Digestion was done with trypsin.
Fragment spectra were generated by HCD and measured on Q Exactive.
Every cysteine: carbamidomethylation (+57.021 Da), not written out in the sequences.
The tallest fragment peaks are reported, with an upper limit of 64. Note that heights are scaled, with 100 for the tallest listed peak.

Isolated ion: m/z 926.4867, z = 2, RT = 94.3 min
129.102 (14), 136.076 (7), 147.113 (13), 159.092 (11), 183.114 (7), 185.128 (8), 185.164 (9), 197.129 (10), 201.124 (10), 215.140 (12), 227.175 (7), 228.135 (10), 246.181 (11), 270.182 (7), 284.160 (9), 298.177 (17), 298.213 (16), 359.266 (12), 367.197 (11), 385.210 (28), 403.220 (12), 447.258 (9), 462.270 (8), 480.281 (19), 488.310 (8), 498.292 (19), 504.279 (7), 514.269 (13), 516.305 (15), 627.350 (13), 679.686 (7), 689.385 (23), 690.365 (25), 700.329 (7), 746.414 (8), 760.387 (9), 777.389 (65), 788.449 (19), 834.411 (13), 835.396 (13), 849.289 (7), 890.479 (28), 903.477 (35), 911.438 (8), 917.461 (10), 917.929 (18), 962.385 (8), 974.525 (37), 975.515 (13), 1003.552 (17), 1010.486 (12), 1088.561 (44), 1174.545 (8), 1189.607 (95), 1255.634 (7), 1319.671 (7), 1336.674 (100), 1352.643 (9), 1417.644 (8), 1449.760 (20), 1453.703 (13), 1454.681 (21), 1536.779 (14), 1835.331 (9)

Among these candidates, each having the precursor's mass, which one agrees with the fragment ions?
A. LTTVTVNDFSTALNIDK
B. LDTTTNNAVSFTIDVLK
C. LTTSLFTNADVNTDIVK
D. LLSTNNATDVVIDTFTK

Choice C (LTTSLFTNADVNTDIVK). b and y ions matched to peaks: 5 for A, 2 for B, 15 for C and 2 for D.

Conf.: almost certain
Peak annotations: y1 = 147.113, y2 = 246.181, y3 = 359.266, y6 = 689.385, y7 = 788.449, y8 = 903.477, y9 = 974.525, y10 = 1088.561, y11 = 1189.607, y12 = 1336.674, y13 = 1449.760, y14 = 1536.779, b2 = 215.140, b4 = 403.220, b5 = 516.305, y1-H2O = 129.102, y14-NH3^2 = 760.387, b2-H2O = 197.129, b3-H2O = 298.177, b4-H2O = 385.210, b5-H2O = 498.292, b7-H2O = 746.414, a5 = 488.310, int(SL-H2O) = 183.114, int(SL) = 201.124